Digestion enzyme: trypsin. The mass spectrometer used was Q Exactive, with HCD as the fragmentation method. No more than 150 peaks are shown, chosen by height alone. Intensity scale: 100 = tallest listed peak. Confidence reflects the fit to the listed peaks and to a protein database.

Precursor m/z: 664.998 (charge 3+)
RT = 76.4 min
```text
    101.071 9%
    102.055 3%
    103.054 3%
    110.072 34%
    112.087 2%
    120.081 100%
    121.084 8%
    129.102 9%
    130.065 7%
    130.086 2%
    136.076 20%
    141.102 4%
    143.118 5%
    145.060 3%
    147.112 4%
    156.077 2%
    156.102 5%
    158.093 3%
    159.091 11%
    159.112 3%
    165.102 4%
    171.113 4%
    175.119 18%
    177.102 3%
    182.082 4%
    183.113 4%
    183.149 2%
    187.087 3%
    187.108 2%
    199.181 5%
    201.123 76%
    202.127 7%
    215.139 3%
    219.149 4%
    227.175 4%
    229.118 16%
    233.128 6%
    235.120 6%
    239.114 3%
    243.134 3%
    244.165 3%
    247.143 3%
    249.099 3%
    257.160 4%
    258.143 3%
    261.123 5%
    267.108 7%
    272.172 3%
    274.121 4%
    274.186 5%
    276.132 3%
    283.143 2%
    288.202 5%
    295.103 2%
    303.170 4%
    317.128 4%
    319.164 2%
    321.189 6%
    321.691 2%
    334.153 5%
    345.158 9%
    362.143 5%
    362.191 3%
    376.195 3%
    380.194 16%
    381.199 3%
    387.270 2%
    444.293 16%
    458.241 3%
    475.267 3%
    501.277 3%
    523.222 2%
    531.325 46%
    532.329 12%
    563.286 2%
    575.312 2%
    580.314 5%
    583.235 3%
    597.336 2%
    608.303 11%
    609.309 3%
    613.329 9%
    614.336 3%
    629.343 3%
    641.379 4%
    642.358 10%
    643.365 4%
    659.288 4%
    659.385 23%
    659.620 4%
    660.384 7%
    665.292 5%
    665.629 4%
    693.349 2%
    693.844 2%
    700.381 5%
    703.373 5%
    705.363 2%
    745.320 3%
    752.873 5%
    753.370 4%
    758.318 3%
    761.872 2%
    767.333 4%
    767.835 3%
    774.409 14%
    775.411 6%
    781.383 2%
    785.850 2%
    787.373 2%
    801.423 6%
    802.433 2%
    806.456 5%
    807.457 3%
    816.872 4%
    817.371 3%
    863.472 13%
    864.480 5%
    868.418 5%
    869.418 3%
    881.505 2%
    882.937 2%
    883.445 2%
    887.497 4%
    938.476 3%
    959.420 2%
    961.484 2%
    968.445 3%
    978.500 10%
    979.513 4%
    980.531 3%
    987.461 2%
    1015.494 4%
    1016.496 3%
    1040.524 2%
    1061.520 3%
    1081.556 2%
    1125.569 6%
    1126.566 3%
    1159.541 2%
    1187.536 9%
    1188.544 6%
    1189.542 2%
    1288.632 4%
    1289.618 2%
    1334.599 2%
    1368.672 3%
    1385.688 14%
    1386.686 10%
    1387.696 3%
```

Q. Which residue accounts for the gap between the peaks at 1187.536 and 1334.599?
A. Observed difference: 147.063. Matching residue: phenylalanine (F). Residue mass: 147.068.

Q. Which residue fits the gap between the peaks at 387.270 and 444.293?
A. The difference is 57.023, which corresponds to glycine (G), residue mass 57.021.

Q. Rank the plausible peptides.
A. DILEHPYFN[Deamidated]GFQSGLVR (very strong)

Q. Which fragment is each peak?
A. 175.119 -> y1, 274.186 -> y2, 387.270 -> y3, 444.293 -> y4, 531.325 -> y5, 659.385 -> y6, 806.456 -> y7, 863.472 -> y8, 978.500 -> y9, 1125.569 -> y10, 563.286 -> y10(2+), 1288.632 -> y11, 1385.688 -> y12, 693.349 -> y12(2+), 761.872 -> y13(2+), 882.937 -> y15(2+), 229.118 -> b2, 608.303 -> b5, 705.363 -> b6, 868.418 -> b7, 1015.494 -> b8, 1187.536 -> b10, 1334.599 -> b11, 158.093 -> y1-NH3, 257.160 -> y2-NH3, 641.379 -> y6-H2O, 642.358 -> y6-NH3, 321.189 -> y6-H2O(2+), 752.873 -> y13-H2O(2+), 659.288 -> b11-NH3(2+), 201.123 -> a2, 1159.541 -> a10, 143.118 -> int. GL-CO, 145.060 -> int. SG, 171.113 -> int. GL, 199.181 -> int. IL-CO, 215.139 -> int. LE-CO, 227.175 -> int. IL, 233.128 -> int. PY-CO, 235.120 -> int. HP, 239.114 -> int. EH-CO, 243.134 -> int. LE, 249.099 -> int. EH-H2O, 258.143 -> int. SGL, 261.123 -> int. PY, 267.108 -> int. EH, 276.132 -> int. FQ, 380.194 -> int. LEH, 523.222 -> int. PYFN[Deamidated], 101.071 -> immonium Q, 102.055 -> immonium E, 110.072 -> immonium H, 112.087 -> immonium R-NH3, 120.081 -> immonium F, 136.076 -> immonium Y, 121.084 -> immonium F isotope, 202.127 -> a2 isotope, 321.691 -> y6-H2O(2+) isotope, 381.199 -> int. LEH isotope, 532.329 -> y5 isotope, 609.309 -> b5 isotope, 643.365 -> y6-NH3 isotope, 660.384 -> y6 isotope, 693.844 -> y12(2+) isotope, 753.370 -> y13-H2O(2+) isotope, 807.457 -> y7 isotope, 864.480 -> y8 isotope, 869.418 -> b7 isotope, 883.445 -> y15(2+) isotope, 1016.496 -> b8 isotope, 1126.566 -> y10 isotope, 1188.544 -> b10 isotope, 1189.542 -> b10 2nd isotope, 1386.686 -> y12 isotope, 1387.696 -> y12 2nd isotope

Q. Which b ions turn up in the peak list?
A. b2, b5, b6, b7, b8, b10 and b11.